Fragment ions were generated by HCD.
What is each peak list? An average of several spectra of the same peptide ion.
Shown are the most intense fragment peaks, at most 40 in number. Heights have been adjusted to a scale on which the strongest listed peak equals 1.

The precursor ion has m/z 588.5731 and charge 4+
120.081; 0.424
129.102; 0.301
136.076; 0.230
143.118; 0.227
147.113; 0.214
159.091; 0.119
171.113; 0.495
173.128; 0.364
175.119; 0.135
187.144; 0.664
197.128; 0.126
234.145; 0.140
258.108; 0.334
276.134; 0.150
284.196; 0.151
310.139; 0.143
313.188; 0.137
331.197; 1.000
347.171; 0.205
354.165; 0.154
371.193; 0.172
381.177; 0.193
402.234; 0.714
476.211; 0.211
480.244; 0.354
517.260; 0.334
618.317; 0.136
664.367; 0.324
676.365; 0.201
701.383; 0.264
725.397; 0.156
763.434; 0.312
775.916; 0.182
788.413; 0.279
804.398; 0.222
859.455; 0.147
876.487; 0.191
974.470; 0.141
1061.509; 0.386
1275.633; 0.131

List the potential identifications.
VALPPDAVLTVTLSDASLADAPSK
Conf.: 0.99
Not ruled out: none

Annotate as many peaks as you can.
147.113: y1 +K, 234.145: y2 +S, 331.197: y3 +P, 402.234: y4 +A, 517.260: y5 +D, 701.383: y7 +LA, 788.413: y8 +S, 859.455: y9 +A, 974.470: y10 +D, 1061.509: y11 +S, 1275.633: y13 +TL, 171.113: b2 +VA, 284.196: b3 +L, 664.367: b7, 763.434: b8 +V, 129.102: y1-H2O, 313.188: y3-H2O, 143.118: a2, 258.108: internal-ADA, 310.139: internal-PPD, 371.193: internal-LADA, 381.177: internal-PPDA, 480.244: internal-PPDAV

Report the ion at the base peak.
That peak, m/z 331.197, is y3: the last 3 residues (PSK), charge 1+.

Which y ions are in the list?
y1, y2, y3, y4, y5, y7, y8, y9, y10, y11 and y13.